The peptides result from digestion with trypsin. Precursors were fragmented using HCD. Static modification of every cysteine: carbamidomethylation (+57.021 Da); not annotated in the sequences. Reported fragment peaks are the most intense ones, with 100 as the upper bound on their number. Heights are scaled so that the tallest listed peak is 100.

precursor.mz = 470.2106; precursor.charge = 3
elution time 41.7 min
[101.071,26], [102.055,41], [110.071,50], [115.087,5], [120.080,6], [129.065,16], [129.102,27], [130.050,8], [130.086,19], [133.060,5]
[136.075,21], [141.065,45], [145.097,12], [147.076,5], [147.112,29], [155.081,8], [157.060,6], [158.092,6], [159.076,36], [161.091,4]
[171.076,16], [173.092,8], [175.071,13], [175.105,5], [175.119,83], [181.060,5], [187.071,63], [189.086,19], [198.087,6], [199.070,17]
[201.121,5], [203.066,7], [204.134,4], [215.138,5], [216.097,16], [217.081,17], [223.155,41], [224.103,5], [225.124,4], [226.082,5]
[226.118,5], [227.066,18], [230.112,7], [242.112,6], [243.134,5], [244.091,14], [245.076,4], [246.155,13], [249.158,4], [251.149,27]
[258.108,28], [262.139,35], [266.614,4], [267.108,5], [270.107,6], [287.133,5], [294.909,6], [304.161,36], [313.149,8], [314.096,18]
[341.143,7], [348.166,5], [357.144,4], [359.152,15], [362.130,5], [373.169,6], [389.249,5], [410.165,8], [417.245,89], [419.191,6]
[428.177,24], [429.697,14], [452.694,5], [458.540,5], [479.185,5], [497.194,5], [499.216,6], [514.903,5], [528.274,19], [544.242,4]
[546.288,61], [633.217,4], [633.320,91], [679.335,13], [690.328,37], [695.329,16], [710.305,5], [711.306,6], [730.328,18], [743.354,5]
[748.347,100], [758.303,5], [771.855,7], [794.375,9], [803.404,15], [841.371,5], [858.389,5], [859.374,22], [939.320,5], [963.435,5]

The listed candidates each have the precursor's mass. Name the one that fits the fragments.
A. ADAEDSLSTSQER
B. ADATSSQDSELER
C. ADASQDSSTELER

ADATSSQDSELER (B). Matching the b and y ions to the spectrum gives 4 for A, 10 for B and 6 for C.

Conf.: confident, 99%
Fragment annotation: 101.071 (immonium Q), 102.055 (immonium E), 145.097 (int(AT-CO)), 147.076 (int(SS-CO)), 155.081 (int(AT-H2O)), 157.060 (int(SS-H2O)), 158.092 (y1-NH3+), 159.076 (a2+), 161.091 (int(TS-CO)), 171.076 (int(TS-H2O)), 173.092 (int(AT)), 175.071 (int(SS)), 175.119 (y1+), 187.071 (b2+), 189.086 (int(TS)), 198.087 (int(SQ-H2O)), 199.070 (int(SE-H2O)), 203.066 (int(DS)), 215.138 (int(EL-CO)), 216.097 (int(SQ)), 217.081 (int(SE)), 225.124 (int(EL-H2O)), 230.112 (a3+), 243.134 (int(EL)), 244.091 (int(QD)), 258.108 (b3+), 287.133 (y2-NH3+), 304.161 (y2+), 341.143 (b4-H2O+), 359.152 (b4+), 417.245 (y3+), 428.177 (b5-H2O+), 429.697 (y7-H2O++), 528.274 (y4-H2O+), 546.288 (y4+), 633.320 (y5+), 748.347 (y6+), 858.389 (y7-H2O+), 859.374 (y7-NH3+), 963.435 (y8+)